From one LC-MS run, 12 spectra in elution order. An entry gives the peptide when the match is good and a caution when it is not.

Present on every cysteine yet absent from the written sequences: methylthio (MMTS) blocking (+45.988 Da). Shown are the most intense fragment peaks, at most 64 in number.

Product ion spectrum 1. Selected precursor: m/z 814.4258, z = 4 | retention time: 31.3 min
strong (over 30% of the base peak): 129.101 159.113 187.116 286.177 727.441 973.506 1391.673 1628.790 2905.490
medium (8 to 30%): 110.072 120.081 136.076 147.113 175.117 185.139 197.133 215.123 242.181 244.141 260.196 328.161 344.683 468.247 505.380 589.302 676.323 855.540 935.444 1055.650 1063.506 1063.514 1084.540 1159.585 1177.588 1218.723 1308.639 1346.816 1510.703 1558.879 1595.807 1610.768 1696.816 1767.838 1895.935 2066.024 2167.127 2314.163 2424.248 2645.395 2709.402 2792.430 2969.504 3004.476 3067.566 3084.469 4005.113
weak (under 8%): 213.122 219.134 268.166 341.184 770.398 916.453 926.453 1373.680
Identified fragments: [(147.113, "y1 +K"), (260.196, "y2 +L"), (727.441, "y7"), (855.540, "y8 +K"), (1055.650, "y10 +SL"), (1218.723, "y11 +Y"), (1346.816, "y12 +K"), (1558.879, "y14 +PD"), (2709.402, "y25"), (2969.504, "y27 +LM(ox)"), (286.177, "b3 +SVV"), (770.398, "b7"), (1696.816, "b16"), (129.101, "y1-H2O"), (2645.395, "y25-CH4SO"), (2792.430, "y26-CH4SO"), (268.166, "b3-H2O"), (159.113, "a2"), (341.184, "int(PDK)"), (468.247, "int(PVAAE)"), (110.072, "imm(H)"), (136.076, "imm(Y)")]
Peptide matches:
  SVVLM(ox)SHLGRPDGSPM(ox)PDKYSLKPVAAELK | 30%
Measured neutral mass: 3253.674 Da

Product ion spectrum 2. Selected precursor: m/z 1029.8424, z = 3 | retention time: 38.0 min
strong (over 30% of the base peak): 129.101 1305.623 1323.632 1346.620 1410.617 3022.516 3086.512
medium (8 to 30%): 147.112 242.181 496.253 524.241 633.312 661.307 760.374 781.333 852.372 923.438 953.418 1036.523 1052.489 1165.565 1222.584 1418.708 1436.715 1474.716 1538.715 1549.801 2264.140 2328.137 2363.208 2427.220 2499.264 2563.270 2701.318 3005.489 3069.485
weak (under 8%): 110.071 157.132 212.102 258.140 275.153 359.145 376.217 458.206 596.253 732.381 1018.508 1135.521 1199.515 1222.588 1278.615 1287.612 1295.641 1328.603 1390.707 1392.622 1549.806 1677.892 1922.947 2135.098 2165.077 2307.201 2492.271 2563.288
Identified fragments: [(147.112, "y1 +K"), (376.217, "y3 +TQ"), (596.253, "y5 +AC"), (781.333, "y7 +GQ"), (852.372, "y8 +A"), (953.418, "y9 +T"), (1052.489, "y10 +V"), (1199.515, "y11 +M(ox)"), (1410.617, "y13 +PN"), (1538.715, "y14 +K"), (1922.947, "y18"), (2165.077, "y20 +LE"), (2328.137, "y21 +Y"), (2427.220, "y22 +V"), (2701.318, "y24 +HH"), (524.241, "b5"), (661.307, "b6 +H"), (760.374, "b7 +V"), (923.438, "b8 +Y"), (1036.523, "b9 +L"), (1165.565, "b10 +E"), (1222.584, "b11 +G"), (1323.632, "b12 +T"), (1436.715, "b13 +L"), (1549.801, "b14 +L"), (1677.892, "b15 +K"), (1018.508, "b18²⁺ +PNM(ox)"), (2135.098, "b19 +V"), (2307.201, "b21 +TA"), (2492.271, "b23 +GQ"), (2563.288, "b24 +A"), (129.101, "y1-H2O"), (1135.521, "y11-CH4SO"), (1346.620, "y13-CH4SO"), (1392.622, "y13-H2O"), (1474.716, "y14-CH4SO"), (2264.140, "y21-CH4SO"), (2363.208, "y22-CH4SO"), (1305.623, "b12-H2O"), (1418.708, "b13-H2O"), (157.132, "a2"), (496.253, "a5"), (633.312, "a6"), (732.381, "a7"), (1295.641, "a12"), (212.102, "int(PN)"), (458.206, "int(PNM(ox)V)"), (110.071, "imm(H)")]
Peptide matches:
  ALSDHHVYLEGTLLKPNM(ox)VTAGQACTQK | 75%
Measured neutral mass: 3086.505 Da

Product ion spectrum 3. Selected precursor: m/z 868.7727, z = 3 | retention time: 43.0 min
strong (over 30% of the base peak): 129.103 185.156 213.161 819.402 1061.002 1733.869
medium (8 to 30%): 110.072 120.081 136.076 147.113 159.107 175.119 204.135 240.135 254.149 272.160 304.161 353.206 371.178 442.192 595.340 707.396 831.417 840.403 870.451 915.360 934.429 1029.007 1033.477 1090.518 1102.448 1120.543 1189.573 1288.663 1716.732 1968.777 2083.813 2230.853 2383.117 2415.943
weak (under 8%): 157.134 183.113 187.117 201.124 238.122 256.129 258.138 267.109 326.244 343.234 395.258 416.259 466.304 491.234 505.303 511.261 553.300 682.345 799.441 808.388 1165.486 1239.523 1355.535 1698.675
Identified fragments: [(147.113, "y1 +K"), (553.300, "y4 +KYD"), (682.345, "y5 +E"), (819.402, "y6 +H"), (934.429, "y7 +N(deam)"), (1090.518, "y9 +GV"), (1189.573, "y10 +V"), (1288.663, "y11 +V"), (840.403, "y14²⁺ +PM(ox)F"), (1061.002, "y19²⁺"), (213.161, "b2 +VI"), (326.244, "b3 +I"), (129.103, "y1-H2O"), (1029.007, "y19-CH4SO²⁺"), (466.304, "b5-H2O"), (254.149, "int(ISA-H2O)"), (256.129, "int(SAP)"), (272.160, "int(ISA)"), (442.192, "int(PSADA)"), (491.234, "int(PM(ox)FV)"), (110.072, "imm(H)"), (120.081, "imm(F)"), (136.076, "imm(Y)")]
Peptide matches:
  VIISAPSADAPM(ox)FVVGVN(deam)HEKYDK | 90%
  VIISAPSADAP(ox)MFVVGVN(deam)HEKYDK | 10%
The peaks do not settle the modification site.
Formula: C117H182N28O37S; Bond coverage: 12 of 23; Measured neutral mass: 2603.296 Da; Order not fixed by the main ion series: V1-I2, S4-A5, P6-A10, P11-F13, G16-V17, K21-D23

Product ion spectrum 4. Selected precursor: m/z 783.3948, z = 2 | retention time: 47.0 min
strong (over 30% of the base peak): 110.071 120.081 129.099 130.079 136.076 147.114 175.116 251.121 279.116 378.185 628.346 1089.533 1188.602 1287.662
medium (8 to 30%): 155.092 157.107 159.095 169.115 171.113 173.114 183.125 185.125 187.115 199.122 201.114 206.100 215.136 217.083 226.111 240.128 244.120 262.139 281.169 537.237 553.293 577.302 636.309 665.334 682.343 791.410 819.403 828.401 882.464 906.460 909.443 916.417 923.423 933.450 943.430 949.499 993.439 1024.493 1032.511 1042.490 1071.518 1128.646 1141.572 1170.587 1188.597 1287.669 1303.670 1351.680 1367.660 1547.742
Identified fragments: [(147.114, "y1 +K"), (262.139, "y2 +D"), (553.293, "y4 +KY"), (682.343, "y5 +E"), (819.403, "y6 +H"), (933.450, "y7 +N"), (1032.511, "y8 +V"), (1089.533, "y9 +G"), (1188.602, "y10 +V"), (1287.669, "y11 +V"), (279.116, "b2 +MF"), (378.185, "b3 +V"), (1141.572, "b10"), (916.417, "y7-NH3"), (1071.518, "y9-H2O"), (1170.587, "y10-H2O"), (251.121, "a2"), (110.071, "imm(H)"), (120.081, "imm(F)"), (136.076, "imm(Y)")]
Peptide matches:
  MFVVGVNHEKYDK | 99%
Formula: C71H108N18O20S; Bond coverage: 11 of 12; Measured neutral mass: 1564.775 Da; Order not fixed by the main ion series: M1-F2

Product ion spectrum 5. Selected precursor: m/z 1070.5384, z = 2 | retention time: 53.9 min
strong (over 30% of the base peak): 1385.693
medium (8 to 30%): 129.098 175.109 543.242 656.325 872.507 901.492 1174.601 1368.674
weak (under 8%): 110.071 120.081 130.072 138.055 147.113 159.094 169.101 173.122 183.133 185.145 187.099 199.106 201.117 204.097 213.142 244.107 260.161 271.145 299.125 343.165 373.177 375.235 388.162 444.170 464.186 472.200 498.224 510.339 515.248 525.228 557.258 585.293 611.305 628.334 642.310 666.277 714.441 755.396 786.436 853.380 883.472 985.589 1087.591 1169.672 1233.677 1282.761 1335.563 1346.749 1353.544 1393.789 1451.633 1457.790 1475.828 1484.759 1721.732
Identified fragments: [(375.235, "y3 +SLR"), (901.492, "y7"), (1174.601, "y9 +SW"), (1385.693, "y11 +PN"), (1484.759, "y12 +V"), (585.293, "b6"), (656.325, "b7 +A"), (755.396, "b8 +V"), (786.436, "y6-H2O"), (883.472, "y7-H2O"), (1368.674, "y11-NH3"), (628.334, "a7"), (388.162, "int(NSW)"), (159.094, "imm(W)")]
Peptide matches:
  IVGGEEAVPNSWPW(ox)QVSLR | 30%
  IVGGEEAVPNSWP(ox)WQVSLR | 5%
The peaks do not settle the modification site.
Measured neutral mass: 2139.062 Da

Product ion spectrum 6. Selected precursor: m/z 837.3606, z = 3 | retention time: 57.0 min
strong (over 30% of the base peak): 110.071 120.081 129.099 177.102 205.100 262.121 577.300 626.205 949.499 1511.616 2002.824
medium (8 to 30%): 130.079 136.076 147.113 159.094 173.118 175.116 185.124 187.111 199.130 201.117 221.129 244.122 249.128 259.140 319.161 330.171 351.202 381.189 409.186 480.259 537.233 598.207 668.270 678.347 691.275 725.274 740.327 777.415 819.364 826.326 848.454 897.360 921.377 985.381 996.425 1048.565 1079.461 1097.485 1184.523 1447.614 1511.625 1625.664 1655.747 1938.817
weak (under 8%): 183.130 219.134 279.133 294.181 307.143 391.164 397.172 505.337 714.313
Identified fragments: [(147.113, "y1 +K"), (319.161, "y3 +N(deam)G"), (537.233, "y5 +AM(ox)"), (668.270, "y6 +M"), (985.381, "y9 +DAM"), (1184.523, "y11 +AK"), (1511.616, "y14 +PDD"), (1625.664, "y15 +N"), (2002.824, "y18 +TFE"), (205.100, "b2 +GF"), (262.121, "b3 +G"), (409.186, "b4 +F"), (187.111, "y2-NH3"), (921.377, "y9-CH4SO"), (1447.614, "y14-CH4SO"), (1938.817, "y18-CH4SO"), (177.102, "a2"), (391.164, "int(FEN)"), (120.081, "imm(F)")]
Peptide matches:
  GFGFVTFENPDDAKDAMMAM(ox)N(deam)GK | 90%
  GFGFVTFENPDDAKDAMM(ox)AMN(deam)GK | 5%
The peaks do not settle the modification site.
Formula: C108H160N26O37S3; Bond coverage: 12 of 22; Measured neutral mass: 2509.060 Da; Order not fixed by the main ion series: G1-F2, T6-E8, P10-D12, A13-K14, D15-M17, A19-M20, N21-G22

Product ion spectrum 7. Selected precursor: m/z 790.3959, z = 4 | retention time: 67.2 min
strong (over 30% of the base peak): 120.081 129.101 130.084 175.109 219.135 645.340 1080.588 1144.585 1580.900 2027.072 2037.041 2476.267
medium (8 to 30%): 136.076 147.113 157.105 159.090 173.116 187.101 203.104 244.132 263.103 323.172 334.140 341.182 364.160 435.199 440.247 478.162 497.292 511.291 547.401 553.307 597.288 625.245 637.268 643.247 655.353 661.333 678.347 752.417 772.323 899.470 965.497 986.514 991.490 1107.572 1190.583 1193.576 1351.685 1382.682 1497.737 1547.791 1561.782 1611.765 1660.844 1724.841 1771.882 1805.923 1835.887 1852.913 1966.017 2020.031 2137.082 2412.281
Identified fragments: [(645.340, "y5"), (323.172, "y5²⁺"), (1144.585, "y10"), (1382.682, "y12 +TH"), (1497.737, "y13 +D"), (1611.765, "y14 +N"), (1724.841, "y15 +L"), (1852.913, "y16 +Q"), (1966.017, "y17 +I"), (2037.041, "y18 +A"), (2476.267, "y22"), (203.104, "b2 +TT"), (1193.576, "b11"), (597.288, "b11²⁺"), (1547.791, "b14 +IQL"), (1080.588, "y10-CH4SO"), (1660.844, "y15-CH4SO"), (1835.887, "y16-NH3"), (2020.031, "y18-NH3"), (2412.281, "y22-CH4SO"), (175.109, "a2"), (334.140, "int(FDA)"), (341.182, "int(PDK)"), (511.291, "int(PDKVA)"), (120.081, "imm(F)")]
Peptide matches:
  TTFDAFPDKVAIQLNDTHPAM(ox)AIPELMR | 40%
Measured neutral mass: 3157.554 Da

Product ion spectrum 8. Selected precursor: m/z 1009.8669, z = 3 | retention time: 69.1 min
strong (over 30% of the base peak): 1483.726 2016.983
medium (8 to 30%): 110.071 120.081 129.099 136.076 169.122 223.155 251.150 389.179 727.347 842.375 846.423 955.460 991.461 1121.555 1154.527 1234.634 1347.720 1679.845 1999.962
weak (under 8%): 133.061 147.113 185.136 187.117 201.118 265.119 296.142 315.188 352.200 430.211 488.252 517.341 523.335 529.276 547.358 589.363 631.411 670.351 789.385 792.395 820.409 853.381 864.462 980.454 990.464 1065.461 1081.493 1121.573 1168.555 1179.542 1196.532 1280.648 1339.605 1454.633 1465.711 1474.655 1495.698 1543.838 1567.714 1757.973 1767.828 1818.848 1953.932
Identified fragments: [(147.113, "y1 +K"), (727.347, "y8"), (842.375, "y9 +N(deam)"), (955.460, "y10 +I"), (1168.555, "y12 +NV"), (1483.726, "y15 +PAF"), (1679.845, "y17 +PV"), (251.150, "b2 +HI"), (792.395, "b8"), (1234.634, "b12"), (1347.720, "b13 +L"), (1543.838, "b15 +PV"), (1465.711, "y15-H2O"), (223.155, "a2"), (430.211, "int(PAFN)"), (529.276, "int(PAFNV)"), (110.071, "imm(H)"), (120.081, "imm(F)")]
Peptide matches:
  HIADLAGNTELVLPVPAFNVIN(deam)GGSHAGNK at M+1 | 90%
Formula: C134H212N38O42; Bond coverage: 10 of 29; Measured neutral mass: 3026.579 Da (M+1 peak); Order not fixed by the main ion series: H1-I2, A3-N8, T9-V12, P14-V15, P16-F18, N19-V20, G23-N29

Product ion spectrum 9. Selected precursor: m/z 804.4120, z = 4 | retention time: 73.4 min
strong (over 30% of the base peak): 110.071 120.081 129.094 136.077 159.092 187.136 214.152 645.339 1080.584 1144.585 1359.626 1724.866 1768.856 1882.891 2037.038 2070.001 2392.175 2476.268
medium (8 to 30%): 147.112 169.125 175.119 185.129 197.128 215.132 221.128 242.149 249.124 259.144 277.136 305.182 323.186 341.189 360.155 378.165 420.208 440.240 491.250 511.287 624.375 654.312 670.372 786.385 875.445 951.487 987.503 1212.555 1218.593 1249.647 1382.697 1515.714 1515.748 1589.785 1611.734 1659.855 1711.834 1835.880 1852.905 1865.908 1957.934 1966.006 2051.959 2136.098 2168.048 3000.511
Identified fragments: [(175.119, "y1 +R"), (645.339, "y5"), (1144.585, "y10"), (1382.697, "y12 +TH"), (1852.905, "y16"), (1966.006, "y17 +I"), (2037.038, "y18 +A"), (2136.098, "y19 +V"), (2476.268, "y22 +PDK"), (3000.511, "y26"), (491.250, "b4"), (1249.647, "b11"), (1080.584, "y10-CH4SO"), (1835.880, "y16-NH3"), (197.128, "b2-H2O"), (360.155, "int(FPD)"), (378.165, "int(TFE)"), (511.287, "int(PDKVA)"), (624.375, "int(PDKVAI)"), (110.071, "imm(H)"), (120.081, "imm(F)")]
Peptide matches:
  ITFETFPDKVAIQLNDTHPAM(ox)AIPELMR | 40%
Measured neutral mass: 3213.619 Da

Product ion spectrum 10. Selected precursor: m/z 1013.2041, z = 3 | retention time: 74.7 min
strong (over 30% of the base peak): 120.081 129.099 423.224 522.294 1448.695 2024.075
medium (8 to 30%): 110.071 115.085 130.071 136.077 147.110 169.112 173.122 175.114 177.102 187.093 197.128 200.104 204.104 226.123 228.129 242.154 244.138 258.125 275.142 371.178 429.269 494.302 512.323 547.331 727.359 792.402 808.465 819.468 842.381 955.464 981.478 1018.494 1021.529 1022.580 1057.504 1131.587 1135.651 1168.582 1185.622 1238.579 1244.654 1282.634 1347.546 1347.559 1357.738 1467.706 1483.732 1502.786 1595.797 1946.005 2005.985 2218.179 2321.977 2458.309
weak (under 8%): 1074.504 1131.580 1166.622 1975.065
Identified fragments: [(147.110, "y1 +K"), (842.381, "y9"), (955.464, "y10 +I"), (1168.582, "y12 +NV"), (1483.732, "y15 +PAF"), (792.402, "b8"), (1018.494, "b10 +PE"), (1131.580, "b11 +L"), (1244.654, "b12 +I"), (1357.738, "b13 +L"), (187.093, "y4-NH3²⁺"), (110.071, "imm(H)"), (120.081, "imm(F)")]
Peptide matches:
  HIADLAGNPELILPVPAFNVINGGSHAGN(deam)K at M+1 | 80%
Measured neutral mass: 3036.590 Da (M+1 peak)

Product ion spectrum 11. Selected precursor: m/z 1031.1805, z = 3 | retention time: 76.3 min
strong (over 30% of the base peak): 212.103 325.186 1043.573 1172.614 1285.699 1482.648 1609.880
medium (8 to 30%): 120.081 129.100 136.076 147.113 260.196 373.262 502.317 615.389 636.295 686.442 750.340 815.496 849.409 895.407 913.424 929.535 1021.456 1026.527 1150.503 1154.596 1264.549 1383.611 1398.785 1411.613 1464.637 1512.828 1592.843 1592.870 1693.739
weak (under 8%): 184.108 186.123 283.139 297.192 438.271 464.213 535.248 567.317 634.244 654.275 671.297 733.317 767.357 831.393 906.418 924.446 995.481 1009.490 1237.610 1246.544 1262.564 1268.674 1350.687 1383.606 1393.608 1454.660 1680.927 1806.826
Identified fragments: [(147.113, "y1 +K"), (260.196, "y2 +L"), (502.317, "y4 +EL"), (686.442, "y6 +AL"), (815.496, "y7 +E"), (929.535, "y8 +N"), (1043.573, "y9 +N"), (1172.614, "y10 +E"), (1285.699, "y11 +L"), (1398.785, "y12 +I"), (1512.828, "y13 +N"), (1609.880, "y14 +P"), (1680.927, "y15 +A"), (464.213, "b4"), (535.248, "b5 +A"), (636.295, "b6 +T"), (750.340, "b7 +N"), (849.409, "b8 +V"), (1021.456, "b10 +GD"), (1150.503, "b11 +E"), (1264.549, "b13 +GG"), (1411.613, "b14 +F"), (1482.648, "b15 +A"), (1693.739, "b17 +PN"), (1806.826, "b18 +I"), (1154.596, "y10-H2O"), (1268.674, "y11-NH3"), (1592.843, "y14-NH3"), (733.317, "b7-NH3"), (831.393, "b8-H2O"), (1246.544, "b13-H2O"), (1393.608, "b14-H2O"), (1464.637, "b15-H2O"), (895.407, "b18-NH3²⁺"), (1383.611, "a14"), (1454.660, "a15"), (184.108, "int(PN-CO)"), (186.123, "int(GK)"), (212.103, "int(PN)"), (283.139, "int(APN)"), (325.186, "int(PNI)"), (438.271, "int(PNIL)"), (567.317, "int(PNILE)"), (120.081, "imm(F)"), (136.076, "imm(Y)")]
Peptide matches:
  YGKDATNVGDEGGFAPNILENNEALELLK | 90%
Formula: C135H211N35O48; Bond coverage: 21 of 28; Measured neutral mass: 3090.520 Da; Order not fixed by the main ion series: Y1-D4, G9-D10, A24-L25, E26-L27

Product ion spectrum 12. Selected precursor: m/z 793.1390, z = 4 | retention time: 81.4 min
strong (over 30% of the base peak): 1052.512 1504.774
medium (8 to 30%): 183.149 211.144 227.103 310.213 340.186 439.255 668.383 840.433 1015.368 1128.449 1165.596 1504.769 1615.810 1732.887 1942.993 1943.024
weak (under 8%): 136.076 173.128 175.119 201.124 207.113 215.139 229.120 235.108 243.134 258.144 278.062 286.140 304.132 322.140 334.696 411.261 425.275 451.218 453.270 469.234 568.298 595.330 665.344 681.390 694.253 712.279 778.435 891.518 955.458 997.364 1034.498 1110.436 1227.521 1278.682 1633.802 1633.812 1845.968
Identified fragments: [(175.119, "y1 +R"), (668.383, "y5"), (334.696, "y5²⁺"), (840.433, "y7 +GD"), (955.458, "y8 +D"), (1052.512, "y9 +P"), (1165.596, "y10 +L"), (1278.682, "y11 +I"), (1504.774, "y13 +PE"), (1633.812, "y14 +E"), (1732.887, "y15 +V"), (1845.968, "y16 +I"), (1943.024, "y17 +P"), (235.108, "b2 +YA"), (322.140, "b3 +S"), (712.279, "b6 +ICQ"), (1015.368, "b9 +MN(deam)G"), (1128.449, "b10 +I"), (1227.521, "b11 +V"), (1034.498, "y9-H2O"), (1615.810, "y14-H2O"), (304.132, "b3-H2O"), (997.364, "b9-H2O"), (1110.436, "b10-H2O"), (207.113, "a2"), (173.128, "int(SI-CO)"), (183.149, "int(PI-CO)"), (201.124, "int(SI)"), (211.144, "int(PI)"), (215.139, "int(EI-CO)"), (227.103, "int(EP)"), (229.120, "int(VE)"), (243.134, "int(EI)"), (278.062, "int(CQ)"), (286.140, "int(N(deam)GI)"), (310.213, "int(IVP)"), (340.186, "int(PEI)"), (439.255, "int(PIVE)"), (453.270, "int(PEIL)"), (136.076, "imm(Y)")]
Peptide matches:
  YASICQMN(deam)GIVPIVEPEILPDGDHDLKR | 95%
Formula: C138H221N35O44S3; Bond coverage: 17 of 27; Measured neutral mass: 3168.527 Da; Order not fixed by the main ion series: Y1-A2, I4-Q6, M7-G9, P16-E17, G22-D23, H24-K27

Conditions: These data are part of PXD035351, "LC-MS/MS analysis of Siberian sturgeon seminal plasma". The analysed material came from Acipenser baerii. Sample details: material: seminal plasma; treatment: LH-RH injection. For digestion, trypsin was used. What were the spectra measured on? Orbitrap Exploris 480.